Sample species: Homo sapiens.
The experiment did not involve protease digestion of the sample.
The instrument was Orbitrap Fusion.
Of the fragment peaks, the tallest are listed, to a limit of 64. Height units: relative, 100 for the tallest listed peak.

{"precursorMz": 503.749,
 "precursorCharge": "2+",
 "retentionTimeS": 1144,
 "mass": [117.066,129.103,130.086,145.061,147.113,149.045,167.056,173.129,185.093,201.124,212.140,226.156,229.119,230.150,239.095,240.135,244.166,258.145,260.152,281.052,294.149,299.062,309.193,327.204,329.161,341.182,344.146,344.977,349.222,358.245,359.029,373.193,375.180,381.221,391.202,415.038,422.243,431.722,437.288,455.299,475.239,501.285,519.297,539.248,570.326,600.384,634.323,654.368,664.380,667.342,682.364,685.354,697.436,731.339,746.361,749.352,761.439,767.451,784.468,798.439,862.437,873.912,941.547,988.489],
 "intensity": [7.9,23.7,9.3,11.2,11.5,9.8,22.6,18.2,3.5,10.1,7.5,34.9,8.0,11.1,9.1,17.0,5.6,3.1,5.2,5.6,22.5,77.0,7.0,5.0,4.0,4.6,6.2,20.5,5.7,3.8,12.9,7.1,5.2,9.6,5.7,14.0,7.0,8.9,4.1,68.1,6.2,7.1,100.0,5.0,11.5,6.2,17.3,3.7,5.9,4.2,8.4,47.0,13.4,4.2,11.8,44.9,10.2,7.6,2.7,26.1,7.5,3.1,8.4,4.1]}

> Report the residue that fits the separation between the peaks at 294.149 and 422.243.
Observed 128.094, residue mass 128.095, matched to lysine (K).

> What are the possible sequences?
GSLDDPKM[+15.9949]K
ID confidence: 99%

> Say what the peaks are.
a2 117.066, y1-H2O 129.103, y1-NH3 130.086, b2 145.061, y1 147.113, a3 230.150, b3-H2O 240.135, b3 258.145, y4²⁺ 260.152, y2 294.149, int(DPK) 341.182, int(LDD) 344.146, y3-CH4SO 358.245, int(PKM[+15.9949]) 373.193, y6²⁺ 375.180, y3 422.243, y7²⁺ 431.722, y4-CH4SO 455.299, y8²⁺ 475.239, y4-H2O 501.285, y4 519.297, y5-CH4SO 570.326, y5 634.323, y6-CH4SO 685.354, y6-H2O 731.339, y6 749.352, y7-CH4SO 798.439, y7 862.437

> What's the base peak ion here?
At m/z 519.297: y4, corresponding to the last 4 residues (PKMK), charge 1+.

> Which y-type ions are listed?
y1, y2, y3, y4, y5, y6, y7 and y8.

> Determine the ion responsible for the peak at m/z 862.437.
The peak at m/z 862.437 is the ion y7, which here means the last 7 residues (LDDPKMK), charge 1+.

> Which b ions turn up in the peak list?
b2 and b3.